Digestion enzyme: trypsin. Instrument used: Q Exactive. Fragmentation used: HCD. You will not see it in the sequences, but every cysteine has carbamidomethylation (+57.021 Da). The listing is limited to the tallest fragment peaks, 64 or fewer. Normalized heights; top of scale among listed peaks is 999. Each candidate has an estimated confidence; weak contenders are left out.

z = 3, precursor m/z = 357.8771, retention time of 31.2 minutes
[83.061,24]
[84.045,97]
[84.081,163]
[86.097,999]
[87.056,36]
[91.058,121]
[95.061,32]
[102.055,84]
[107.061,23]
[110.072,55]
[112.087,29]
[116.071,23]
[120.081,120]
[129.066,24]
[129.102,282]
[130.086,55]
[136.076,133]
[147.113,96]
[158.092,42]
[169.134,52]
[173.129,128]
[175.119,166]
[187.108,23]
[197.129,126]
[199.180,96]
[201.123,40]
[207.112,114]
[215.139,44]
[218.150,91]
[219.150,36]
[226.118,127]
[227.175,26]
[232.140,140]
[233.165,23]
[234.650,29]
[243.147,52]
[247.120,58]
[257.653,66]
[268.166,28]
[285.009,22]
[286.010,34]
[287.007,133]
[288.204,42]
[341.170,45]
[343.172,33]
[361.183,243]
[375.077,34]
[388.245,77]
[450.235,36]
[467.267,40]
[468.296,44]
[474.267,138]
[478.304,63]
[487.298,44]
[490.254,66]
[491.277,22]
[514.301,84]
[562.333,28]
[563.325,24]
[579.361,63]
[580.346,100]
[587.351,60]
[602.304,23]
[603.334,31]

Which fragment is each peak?
175.119: y(1), 232.140: y(2), 361.183: y(3), 474.267: y(4), 587.351: y(5), 158.092: y(1)-NH3, 343.172: y(3)-H2O, 580.346: b(5)-H2O, 102.055: a(1), 215.139: a(2), 84.045: immonium E-H2O, 84.081: immonium K-NH3, 86.097: immonium L/I, 87.056: immonium N, 112.087: immonium R-NH3

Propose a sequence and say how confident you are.
1) ELNKILEGR, 0.99

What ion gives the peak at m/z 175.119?
m/z 175.119 is due to y(1), that is, the last residue (R), charge 1+.

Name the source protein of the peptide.
Dihydrolipoyllysine-residue acetyltransferase component of pyruvate dehydrogenase complex, mitochondrial (DLAT, P10515, Homo sapiens), residues 463 to 471.

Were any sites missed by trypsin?
n = 1; after K4.